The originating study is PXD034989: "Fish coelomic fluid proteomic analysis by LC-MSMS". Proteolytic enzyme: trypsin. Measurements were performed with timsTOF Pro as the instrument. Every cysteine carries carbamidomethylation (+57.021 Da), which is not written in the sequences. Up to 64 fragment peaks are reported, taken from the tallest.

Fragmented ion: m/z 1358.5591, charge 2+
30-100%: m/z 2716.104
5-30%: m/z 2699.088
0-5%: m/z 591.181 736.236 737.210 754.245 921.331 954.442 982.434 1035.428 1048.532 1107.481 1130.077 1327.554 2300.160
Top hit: DCNNSYPGM(+15.99)ITNTMFCAGYLEGGK (prob. 30%) or DCNNSYPGMITNTM(+15.99)FCAGYLEGGK (prob. 30%) or none of these (prob. 40%)
Too few site-determining ions to place the modification firmly.
Marked peaks (first sequence):
2716.104,parent
754.245,b6
736.236,b6-H2O
591.181,b5
954.442,y9
737.210,b6-NH3